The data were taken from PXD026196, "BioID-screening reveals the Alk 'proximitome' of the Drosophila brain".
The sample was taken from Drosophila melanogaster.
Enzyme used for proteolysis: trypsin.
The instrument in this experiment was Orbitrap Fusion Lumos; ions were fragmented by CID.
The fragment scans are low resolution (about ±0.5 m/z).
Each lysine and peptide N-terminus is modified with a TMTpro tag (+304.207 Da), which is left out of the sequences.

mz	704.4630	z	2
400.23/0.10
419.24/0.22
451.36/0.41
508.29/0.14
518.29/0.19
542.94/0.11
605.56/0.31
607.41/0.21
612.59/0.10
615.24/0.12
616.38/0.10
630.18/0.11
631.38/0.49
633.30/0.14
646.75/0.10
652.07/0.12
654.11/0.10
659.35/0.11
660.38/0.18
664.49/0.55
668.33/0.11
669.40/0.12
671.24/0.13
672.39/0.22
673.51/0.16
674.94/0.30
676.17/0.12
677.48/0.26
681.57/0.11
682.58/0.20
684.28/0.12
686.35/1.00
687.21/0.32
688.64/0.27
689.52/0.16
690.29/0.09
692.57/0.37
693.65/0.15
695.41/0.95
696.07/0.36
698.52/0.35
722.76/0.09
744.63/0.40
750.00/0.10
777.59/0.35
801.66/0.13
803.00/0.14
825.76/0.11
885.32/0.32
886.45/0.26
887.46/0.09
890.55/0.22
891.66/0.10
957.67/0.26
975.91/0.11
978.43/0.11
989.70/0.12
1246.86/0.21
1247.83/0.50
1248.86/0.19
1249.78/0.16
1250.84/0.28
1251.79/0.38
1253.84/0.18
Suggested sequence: NVILGGVK (confidence 98%)
Modifications: only the fixed ones
Monoisotopic mass: 1406.9106 Da
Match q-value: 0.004
Protein match: E1 ubiquitin-activating enzyme (Uba1, Q8T0L3)
Protein positions: 235-242
Protein's organism: Drosophila melanogaster
Order not shown by the fragments: G6-V7
Interpreted peaks: p-H2O++ = 695.41, y4 = 664.49, b3 = 631.38, y1 = 451.36, b4 = 744.63, y5 = 777.59, b7 = 957.67, b1 = 419.24, y6 = 890.55, y3 = 607.41, b2 = 518.29, b5 = 801.66, y7 = 989.70, y6 isotope = 891.66